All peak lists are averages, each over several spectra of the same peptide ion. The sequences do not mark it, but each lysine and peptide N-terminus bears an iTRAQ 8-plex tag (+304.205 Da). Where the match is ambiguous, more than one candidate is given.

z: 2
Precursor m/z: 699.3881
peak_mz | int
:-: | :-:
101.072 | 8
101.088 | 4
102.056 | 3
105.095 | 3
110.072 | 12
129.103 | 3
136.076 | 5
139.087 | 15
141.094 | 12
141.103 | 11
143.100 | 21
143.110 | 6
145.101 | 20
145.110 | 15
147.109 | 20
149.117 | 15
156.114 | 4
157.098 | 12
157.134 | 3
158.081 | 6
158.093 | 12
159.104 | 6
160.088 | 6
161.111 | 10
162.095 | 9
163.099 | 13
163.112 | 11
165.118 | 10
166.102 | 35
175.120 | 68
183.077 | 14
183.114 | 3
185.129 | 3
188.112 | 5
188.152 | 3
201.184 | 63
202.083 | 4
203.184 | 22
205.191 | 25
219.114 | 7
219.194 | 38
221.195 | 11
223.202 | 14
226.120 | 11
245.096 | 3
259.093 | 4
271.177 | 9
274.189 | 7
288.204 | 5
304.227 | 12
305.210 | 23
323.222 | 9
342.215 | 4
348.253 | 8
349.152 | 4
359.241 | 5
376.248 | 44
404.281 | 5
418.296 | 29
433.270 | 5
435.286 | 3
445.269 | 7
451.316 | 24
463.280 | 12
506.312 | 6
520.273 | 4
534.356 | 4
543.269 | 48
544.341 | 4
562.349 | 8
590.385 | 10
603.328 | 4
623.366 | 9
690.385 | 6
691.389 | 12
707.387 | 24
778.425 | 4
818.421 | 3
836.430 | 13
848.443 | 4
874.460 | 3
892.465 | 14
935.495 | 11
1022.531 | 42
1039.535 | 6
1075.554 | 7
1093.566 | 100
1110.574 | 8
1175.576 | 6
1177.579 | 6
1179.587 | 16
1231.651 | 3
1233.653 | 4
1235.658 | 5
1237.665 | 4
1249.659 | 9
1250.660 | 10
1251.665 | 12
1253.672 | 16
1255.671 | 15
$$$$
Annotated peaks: 175.12 = y1 +R, 288.20 = y2 +L, 359.24 = y3 +A, 506.31 = y4 +F, 707.39 = y6 +SN, 836.43 = y7 +E, 935.50 = y8 +V, 1022.53 = y9 +S, 376.25 = b1 +A, 463.28 = b2 +S, 562.35 = b3 +V, 691.39 = b4 +E, 778.43 = b5 +S, 892.47 = b6 +N, 1039.54 = b7 +F, 1110.57 = b8 +A, 158.09 = y1-NH3, 271.18 = y2-NH3, 342.22 = y3-NH3, 603.33 = y5-NH3, 818.42 = y7-H2O, 445.27 = b2-H2O, 544.34 = b3-H2O, 874.46 = b6-H2O, 1093.57 = b8-NH3, 348.25 = a1, 435.29 = a2, 534.36 = a3, 690.39 = precursor-H2O 2+, 349.15 = int. SNF, 102.06 = immonium E, 305.21 = whole tag
Top candidate: ASVESNFALR (near certain, 99%)
Elemental formula: C54[13C]7H100N17[15N]O19
Calculated mass: 1396.7617 Da
Matched intensity: 37%
Protein: NADH-quinone oxidoreductase subunit G (nuoG, P33602)
Order not shown by the fragments: none

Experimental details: This one is from Escherichia coli. The peptide ions were fragmented by HCD.